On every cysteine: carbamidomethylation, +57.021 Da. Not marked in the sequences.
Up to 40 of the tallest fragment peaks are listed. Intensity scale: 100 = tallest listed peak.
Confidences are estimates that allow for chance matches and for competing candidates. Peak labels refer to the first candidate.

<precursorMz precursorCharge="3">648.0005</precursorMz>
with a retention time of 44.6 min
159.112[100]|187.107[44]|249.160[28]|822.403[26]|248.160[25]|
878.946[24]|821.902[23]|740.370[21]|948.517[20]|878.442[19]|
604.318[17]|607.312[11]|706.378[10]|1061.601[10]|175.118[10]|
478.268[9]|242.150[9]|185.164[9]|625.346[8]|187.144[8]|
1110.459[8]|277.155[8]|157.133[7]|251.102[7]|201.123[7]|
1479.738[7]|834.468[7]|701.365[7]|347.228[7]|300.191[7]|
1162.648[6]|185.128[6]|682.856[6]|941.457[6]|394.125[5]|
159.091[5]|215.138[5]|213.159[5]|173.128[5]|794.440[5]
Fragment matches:
  248.160 y2
  347.228 y3
  478.268 y4
  607.312 y5
  706.378 y6
  834.468 y7
  948.517 y8
  1061.601 y9
  1162.648 y10
  625.346 y11^2
  682.856 y12^2
  1479.738 y13
  740.370 y13^2
  821.902 y14^2
  878.442 y15^2
  187.107 b2
  300.191 b3
  159.112 a2
  173.128 VT-CO internal
  185.164 VL-CO internal
  187.144 TI-CO internal
  201.123 VT internal
  213.159 VL internal
  215.138 TI internal
  249.160 LY-CO internal
  277.155 LY internal
  394.125 YDD internal
  822.403 y14^2+i
  878.946 y15^2+i
Top hit: SVLYDDSTINKVEMVTK
Conf.: confident, 99%
Modified residues: none
Elemental formula: C84H140N20O30S
Calculated mass: 1940.9765 Da
Backbone bonds with an ion: 14 of 16
Observed mass: 1940.980 Da
Order not shown by the fragments: S1-V2, T16-K17

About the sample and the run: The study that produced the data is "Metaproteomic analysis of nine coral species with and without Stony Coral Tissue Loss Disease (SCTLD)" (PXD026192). Conditions of this sample: organism: Dichocoenia stokesii; material: coral nubbin (tissue with skeleton). The digesting enzyme was trypsin. Run on Orbitrap Fusion Lumos.